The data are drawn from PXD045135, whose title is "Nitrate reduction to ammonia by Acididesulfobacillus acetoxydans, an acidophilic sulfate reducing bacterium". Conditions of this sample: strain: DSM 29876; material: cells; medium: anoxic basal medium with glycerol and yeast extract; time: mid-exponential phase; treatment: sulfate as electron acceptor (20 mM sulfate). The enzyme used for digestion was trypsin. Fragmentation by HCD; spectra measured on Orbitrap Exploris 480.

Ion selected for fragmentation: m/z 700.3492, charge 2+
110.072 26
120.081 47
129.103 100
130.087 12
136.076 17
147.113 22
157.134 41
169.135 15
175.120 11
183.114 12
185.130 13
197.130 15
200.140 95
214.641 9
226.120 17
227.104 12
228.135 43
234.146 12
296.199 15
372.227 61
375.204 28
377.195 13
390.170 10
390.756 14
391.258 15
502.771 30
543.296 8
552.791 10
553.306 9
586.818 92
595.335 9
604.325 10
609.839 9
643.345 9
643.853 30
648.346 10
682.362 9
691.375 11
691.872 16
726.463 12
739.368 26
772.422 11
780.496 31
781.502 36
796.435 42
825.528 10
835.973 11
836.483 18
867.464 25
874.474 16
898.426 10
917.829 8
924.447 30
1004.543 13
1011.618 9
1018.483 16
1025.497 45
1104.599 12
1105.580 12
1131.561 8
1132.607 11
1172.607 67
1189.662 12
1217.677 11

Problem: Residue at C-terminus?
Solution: That is lysine (K).

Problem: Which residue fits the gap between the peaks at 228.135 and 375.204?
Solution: Here the gap is 147.069, a match for phenylalanine (F) with its residue mass of 147.068.

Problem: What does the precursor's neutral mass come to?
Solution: 1398.684 Da, calculated as (m/z − 1.00728) × 2.

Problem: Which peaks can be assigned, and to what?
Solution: {"y1+ +K": 147.113, "y2+ +S": 234.146, "y7+": 739.368, "y9+ +GQ": 924.447, "y10+ +T": 1025.497, "b2+ +NL": 228.135, "b3+ +F": 375.204, "y1-H2O+": 129.103, "y1-NH3+": 130.087, "a2+": 200.140, "imm F": 120.081, "imm Y": 136.076}

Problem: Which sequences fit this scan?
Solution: NLFTGQGGDYLSK
Chance of being right: 99%